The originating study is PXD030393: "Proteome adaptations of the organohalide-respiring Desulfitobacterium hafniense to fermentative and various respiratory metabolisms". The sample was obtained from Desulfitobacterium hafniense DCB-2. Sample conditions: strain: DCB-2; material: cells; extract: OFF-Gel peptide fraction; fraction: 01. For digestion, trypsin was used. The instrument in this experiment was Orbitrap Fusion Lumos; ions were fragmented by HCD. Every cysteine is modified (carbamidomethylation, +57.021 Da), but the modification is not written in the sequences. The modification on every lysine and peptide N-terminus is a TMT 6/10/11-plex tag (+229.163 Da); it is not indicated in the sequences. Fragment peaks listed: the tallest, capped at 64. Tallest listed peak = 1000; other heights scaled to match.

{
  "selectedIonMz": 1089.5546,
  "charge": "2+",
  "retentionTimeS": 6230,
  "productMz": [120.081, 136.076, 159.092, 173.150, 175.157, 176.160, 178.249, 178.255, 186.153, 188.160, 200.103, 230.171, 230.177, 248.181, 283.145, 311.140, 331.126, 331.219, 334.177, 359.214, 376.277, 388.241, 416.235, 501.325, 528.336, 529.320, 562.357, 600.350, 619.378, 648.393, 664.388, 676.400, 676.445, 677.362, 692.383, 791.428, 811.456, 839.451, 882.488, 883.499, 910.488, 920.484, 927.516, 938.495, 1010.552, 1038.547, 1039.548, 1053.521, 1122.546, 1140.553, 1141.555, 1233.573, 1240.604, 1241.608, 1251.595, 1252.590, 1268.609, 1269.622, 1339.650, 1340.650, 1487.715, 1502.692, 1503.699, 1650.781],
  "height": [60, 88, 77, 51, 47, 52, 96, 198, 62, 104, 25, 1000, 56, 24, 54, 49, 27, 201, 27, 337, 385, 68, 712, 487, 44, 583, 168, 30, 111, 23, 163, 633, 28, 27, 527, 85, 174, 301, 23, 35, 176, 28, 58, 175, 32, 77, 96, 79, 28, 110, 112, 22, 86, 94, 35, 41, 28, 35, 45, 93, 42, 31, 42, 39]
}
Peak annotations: y1 +K (376.277) | y2 +W (562.357) | y3 +G (619.378) | y4 +G (676.400) | y5 +D (791.428) | y6 +F (938.495) | y7 +D (1053.521) | y8 +S (1140.553) | y9 +Q (1268.609) | y10 +A (1339.650) | b1 +E (359.214) | b2 +G (416.235) | b3 +I (529.320) | b4 +Y (692.383) | b5 +F (839.451) | b6 +A (910.488) | b7 +Q (1038.547) | b9 +SD (1240.604) | b11 +FD (1502.692) | y6-H2O (920.484) | y8-H2O (1122.546) | y9-NH3 (1251.595) | a1 (331.219) | a2 (388.241) | a3 (501.325) | a4 (664.388) | a5 (811.456) | a6 (882.488) | a7 (1010.552) | int. AQ (200.103) | int. YF-CO (283.145) | int. YF (311.140) | int. QSD (331.126) | int. GIY (334.177) | immonium F (120.081) | immonium Y (136.076) | immonium W (159.092) | tag ion (230.171) | b7 iso1 (1039.548) | y8 iso1 (1141.555) | b9 iso1 (1241.608) | y9-NH3 iso1 (1252.590) | y9 iso1 (1269.622) | b11 iso1 (1503.699)
Ranking: {"EGIYFAQSDFDGGWK": "very high, 99%"}
Elemental formula: C96[13C]8H146N20[15N]2O29
Calculated mass: 2177.0835 Da
Mass error: +5.1 ppm
Intensity explained: 87%
Backbone bonds with an ion: 14 of 14
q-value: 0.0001
Protein: Major membrane immunogen, membrane-anchored lipoprotein (Dhaf_1503, B8FP30)
Position in protein: 46-60
Organism: Desulfitobacterium hafniense
Residues the ladder does not order: none